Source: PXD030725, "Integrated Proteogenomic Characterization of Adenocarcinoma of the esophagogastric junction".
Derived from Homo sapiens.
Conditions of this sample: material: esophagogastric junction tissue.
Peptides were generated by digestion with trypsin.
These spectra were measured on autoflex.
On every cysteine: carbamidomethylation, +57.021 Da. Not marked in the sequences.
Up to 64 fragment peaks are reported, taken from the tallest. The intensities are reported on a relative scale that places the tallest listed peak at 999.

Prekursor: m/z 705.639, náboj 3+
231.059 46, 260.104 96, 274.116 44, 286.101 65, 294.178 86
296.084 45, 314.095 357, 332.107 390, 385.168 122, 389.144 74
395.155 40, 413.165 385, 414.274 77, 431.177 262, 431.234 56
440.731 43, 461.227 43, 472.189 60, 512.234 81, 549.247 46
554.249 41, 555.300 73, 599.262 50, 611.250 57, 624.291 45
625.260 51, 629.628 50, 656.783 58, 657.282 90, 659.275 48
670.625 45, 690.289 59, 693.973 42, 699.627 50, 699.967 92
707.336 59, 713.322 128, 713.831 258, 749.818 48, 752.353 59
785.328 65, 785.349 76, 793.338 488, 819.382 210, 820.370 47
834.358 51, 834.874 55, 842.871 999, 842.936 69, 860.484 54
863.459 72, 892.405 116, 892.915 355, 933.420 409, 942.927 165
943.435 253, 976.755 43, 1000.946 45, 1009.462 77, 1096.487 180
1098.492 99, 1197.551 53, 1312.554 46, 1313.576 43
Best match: DDTVVCLDTYNCDLHFK
Certainty: 99%
PTMs: only the fixed ones; Elemental formula: C90H135N23O32S2; Calculated monoisotopic mass: 2113.9085 Da; Explained intensity: 67%; Bonds covered: 12 of 16; Protein: Heterogeneous nuclear ribonucleoprotein U (HNRNPU, Q00839); Position in protein: 284-300; Observed mass: 2113.895 Da; Specificity: one end was not made by the enzyme; Order not shown by the fragments: C12-L14, F16-K17
Peak annotations: 842.87 y13^2, 793.34 y12^2, 933.42 y7, 332.11 b3, 413.17 b4-H2O, 314.10 b3-H2O, 431.18 b4, 943.44 y15^2+i, 819.38 y6, 1096.49 y8, 942.93 y15^2, 713.32 y11^2, 892.41 y14^2, 260.10 internal VC, 699.97 p-NH3^3, 657.28 y10^2+i, 294.18 y2, 512.23 b5-H2O, 785.35 b7-H2O, 389.14 internal CLD, 656.78 y10^2, 431.23 y3, 834.36 y13-NH3^2, 599.26 y9^2, 699.63 p-H2O^3, 1312.55 y10, 231.06 b2